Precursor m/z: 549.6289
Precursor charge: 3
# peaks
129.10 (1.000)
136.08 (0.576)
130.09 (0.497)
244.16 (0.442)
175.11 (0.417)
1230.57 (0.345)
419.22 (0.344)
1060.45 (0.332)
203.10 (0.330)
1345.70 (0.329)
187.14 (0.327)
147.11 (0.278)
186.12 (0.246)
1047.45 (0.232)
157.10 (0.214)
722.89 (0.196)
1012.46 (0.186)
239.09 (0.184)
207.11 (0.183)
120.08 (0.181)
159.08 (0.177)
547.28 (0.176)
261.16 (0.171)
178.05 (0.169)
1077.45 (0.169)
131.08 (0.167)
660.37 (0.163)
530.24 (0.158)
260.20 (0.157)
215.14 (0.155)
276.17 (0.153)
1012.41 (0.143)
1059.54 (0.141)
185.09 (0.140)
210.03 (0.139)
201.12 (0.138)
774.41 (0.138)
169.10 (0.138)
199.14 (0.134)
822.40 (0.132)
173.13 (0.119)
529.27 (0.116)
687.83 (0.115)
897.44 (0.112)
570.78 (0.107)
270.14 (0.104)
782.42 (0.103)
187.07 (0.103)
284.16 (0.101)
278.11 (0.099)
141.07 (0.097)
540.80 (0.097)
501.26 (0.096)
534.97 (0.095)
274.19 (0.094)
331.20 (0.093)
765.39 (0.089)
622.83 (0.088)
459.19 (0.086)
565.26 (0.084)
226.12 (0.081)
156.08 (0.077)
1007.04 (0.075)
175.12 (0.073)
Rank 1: TTVTK(+57.02)DGLNLQGTNK (75%) / TTVTKD(+57.02)GLNLQGTNK (15%)
Protein: YceI-like domain-containing protein (SAMN05444388_101123, A0A1M5FVS6)
Protein positions: 141-155
Observed mass: 1645.865 Da
Assigned peaks (first sequence): 147.11 is y1 | 261.16 is y2 | 131.08 is y2++ | 419.22 is y4 | 547.28 is y5 | 660.37 is y6 | 774.41 is y7 | 1059.54 is y10 | 622.83 is y11++ | 1345.70 is y12 | 722.89 is y13++ | 203.10 is b2 | 129.10 is y1-H2O | 130.09 is y1-NH3 | 529.27 is y5-H2O | 185.09 is b2-H2O | 284.16 is b3-H2O | 175.11 is a2 | 501.26 is internal-VTK(+57.02)D

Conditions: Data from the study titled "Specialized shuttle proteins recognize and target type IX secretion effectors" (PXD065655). Sample origin: Flavobacterium johnsoniae. Conditions of this sample: strain: CJ1827 (streptomycin-resistant derivative of ATCC 17061); material: cell lysate; medium: Casitone Yeast Extract (CYE); extract: anti-GFP co-immunoprecipitation after DSSO cross-linking. Peptides were generated by digestion with trypsin. The measurements were made on Q Exactive Plus. Fragments with a clear isotope pattern were recalculated as singly charged ions.